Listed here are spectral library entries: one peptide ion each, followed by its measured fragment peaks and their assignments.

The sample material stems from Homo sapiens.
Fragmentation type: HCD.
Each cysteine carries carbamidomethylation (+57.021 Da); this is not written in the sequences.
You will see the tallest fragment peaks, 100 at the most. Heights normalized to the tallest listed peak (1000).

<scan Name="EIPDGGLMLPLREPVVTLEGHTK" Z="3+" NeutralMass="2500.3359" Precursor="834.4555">
<masses>175.119 185.092 197.128 201.123 213.087 215.139 220.108 221.140 225.123 228.135 243.134 248.160 249.135 263.139 270.107 270.181 307.102 309.118 310.176 325.185 327.132 353.183 385.216 398.112 409.164 412.217 419.120 422.201 433.245 436.147 440.211 442.240 451.267 485.755 495.256 512.235 527.155 553.246 563.292 571.263 590.315 620.837 640.242 656.339 676.373 682.274 684.354 688.375 698.307 705.375 747.740 748.071 748.730 753.743 779.434 785.411 787.428 788.447 814.410 821.449 823.452 836.411 844.986 845.339 866.427 884.485 901.507 910.507 961.480 967.047 968.063 986.509 987.023 995.548 996.063 1010.434 1013.490 1015.055 1024.072 1037.049 1050.557 1080.597 1081.589 1086.571 1099.602 1121.101 1122.112 1126.581 1130.113 1130.612 1134.647 1135.107 1136.596 1235.648 1259.625 1398.719 1399.756 1419.651 1421.663 1575.901</masses>
<heights>72 119 170 36 256 683 90 202 43 37 128 35 32 83 97 92 32 71 41 30 118 38 30 73 83 155 34 70 33 146 140 143 34 88 74 30 119 41 154 151 63 33 97 71 31 31 119 38 65 38 92 158 58 766 84 145 38 523 42 35 81 38 329 32 88 93 64 401 98 109 55 143 33 84 77 35 144 38 434 31 37 76 336 34 40 109 111 39 646 1000 35 31 157 67 111 34 47 133 101 40</heights>
<assignment>"" "" "" "" "" "a2" "" "" "b2-H2O" "internal-GGL" "b2" "y2" "" "" "internal-PDG" "" "" "" "" "" "internal-PDGG" "" "y3" "" "" "" "" "" "" "" "internal-PDGGL" "y4" "" "" "" "b5" "" "" "" "" "" "" "" "" "" "" "" "" "" "" "" "" "" "y21(3+)" "y14-H2O(2+)" "y7" "" "y14(2+)" "" "" "" "" "y15(2+)" "" "" "y8" "y16-H2O(2+)" "y16(2+)" "" "y17(2+)" "" "" "" "y18(2+)" "" "" "" "y19-H2O(2+)" "y19(2+)" "" "b20-NH3(2+)" "y10" "y20(2+)" "" "" "y21-H2O(2+)" "" "" "y21(2+)" "y21(2+) iso1" "" "" "b11" "" "" "" "" "" "" "y14"</assignment>
</scan>
Confidence: 99%

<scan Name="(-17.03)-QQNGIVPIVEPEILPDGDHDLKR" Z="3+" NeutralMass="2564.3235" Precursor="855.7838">
<masses>179.050 183.149 185.164 186.087 197.128 199.107 199.180 201.123 211.144 212.103 213.124 217.415 226.118 227.103 227.176 229.118 240.098 240.132 242.151 243.134 244.167 247.076 257.124 257.161 258.303 285.156 288.203 290.150 296.190 310.212 313.152 334.142 340.184 354.139 356.220 383.168 394.137 409.279 411.162 411.256 414.232 416.296 427.256 431.195 439.255 478.236 479.224 496.251 506.236 507.222 520.208 524.247 526.761 538.323 603.518 623.317 628.338 665.356 668.387 730.373 734.838 750.305 752.886 758.323 778.446 808.404 817.414 817.904 826.914 834.362 840.435 841.428 857.421 866.946 891.518 922.460 930.479 932.478 955.441 963.511 967.987 972.013 975.527 986.407 1013.524 1021.548 1034.520 1043.567 1044.572 1052.514 1165.583 1166.593 1171.620 1264.474 1486.703 1504.776 1633.797 1634.262 1747.719 2125.991</masses>
<heights>14 150 18 14 20 22 31 39 150 41 33 16 19 38 21 35 35 16 18 26 15 25 24 25 15 32 22 16 17 82 16 20 58 166 24 33 24 19 1000 29 22 41 26 29 210 64 175 477 25 27 18 353 40 85 22 35 117 35 166 133 27 32 177 21 64 79 32 37 66 29 155 36 23 72 66 30 99 38 24 40 29 459 133 27 26 192 29 32 36 403 103 111 74 24 25 353 71 23 25 26</heights>
<assignment>"" "internal-PI-CO" "" "" "internal-VP" "internal-EP-CO" "internal-IL-CO" "internal-VE-CO" "internal-PI" "a2" "" "" "" "internal-EP" "internal-IL" "internal-VE" "b2" "" "" "internal-EI" "" "" "" "y4-H2O(2+)" "" "internal-NGI" "" "" "" "internal-IVP" "" "" "internal-PEI" "b3" "internal-EIL" "a4" "b4-NH3" "internal-VPIV" "b4" "" "" "y3" "" "" "internal-PIVE" "y8(2+)" "" "a5" "b5-H2O" "b5-NH3" "" "b5" "y9(2+)" "" "" "b6" "" "" "y5" "" "" "" "y13(2+)" "" "" "y14-H2O(2+)" "y14(2+)" "" "" "" "y7" "" "" "y15(2+)" "" "" "" "" "y8" "y17-NH3(2+)" "" "y17(2+)" "" "" "" "y18(2+)" "y9-H2O" "b10-H2O" "b10-H2O iso1" "y9" "y10" "y10 iso1" "" "" "" "y13" "y14" "" "" ""</assignment>
</scan>
Confidence: 99%